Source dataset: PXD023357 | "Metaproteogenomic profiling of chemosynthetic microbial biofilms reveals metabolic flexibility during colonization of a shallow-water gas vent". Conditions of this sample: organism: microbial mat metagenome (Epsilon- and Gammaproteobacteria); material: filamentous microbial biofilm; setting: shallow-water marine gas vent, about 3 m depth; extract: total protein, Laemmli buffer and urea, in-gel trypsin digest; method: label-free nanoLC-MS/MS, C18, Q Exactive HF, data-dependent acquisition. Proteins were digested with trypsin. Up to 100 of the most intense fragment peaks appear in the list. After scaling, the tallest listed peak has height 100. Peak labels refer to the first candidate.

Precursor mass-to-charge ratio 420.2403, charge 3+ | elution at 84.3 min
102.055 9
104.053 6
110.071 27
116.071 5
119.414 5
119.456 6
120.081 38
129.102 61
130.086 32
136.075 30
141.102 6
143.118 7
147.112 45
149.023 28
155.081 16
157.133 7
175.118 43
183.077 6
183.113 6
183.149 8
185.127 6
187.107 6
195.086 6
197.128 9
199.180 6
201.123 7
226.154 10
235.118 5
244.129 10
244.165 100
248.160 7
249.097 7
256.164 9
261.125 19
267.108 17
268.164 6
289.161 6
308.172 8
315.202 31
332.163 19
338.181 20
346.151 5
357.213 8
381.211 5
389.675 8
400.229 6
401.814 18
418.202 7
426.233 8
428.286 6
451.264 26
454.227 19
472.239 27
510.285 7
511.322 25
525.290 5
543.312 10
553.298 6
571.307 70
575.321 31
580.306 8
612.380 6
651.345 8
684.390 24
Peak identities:
| m/z | ion |
|---|---|
| 104.05 | Imm-M |
| 129.10 | y1-H2O |
| 130.09 | y1-NH3 |
| 147.11 | y1 |
| 226.15 | y2-H2O |
| 244.13 | b2 |
| 244.17 | y2 |
| 315.20 | y3 |
| 332.16 | int(M[+15.9949]IA) |
| 357.21 | b3 |
| 428.29 | y4 |
| 454.23 | b4-H2O |
| 472.24 | b4 |
| 511.32 | y5-CH4SO |
| 543.31 | a5 |
| 553.30 | b5-H2O |
| 571.31 | b5 |
| 575.32 | y5 |
| 684.39 | b6 |
Possible identities:
1. KDLDVIM[+15.9949]IAPK, secure
Chemical formula: C56H99N13O17S; Monoisotopic mass: 1257.7003 Da; Error: -0.9 ppm; Explained intensity: 52%; Bonds covered: 9 of 10; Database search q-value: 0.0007; Observed mass: 1257.699 Da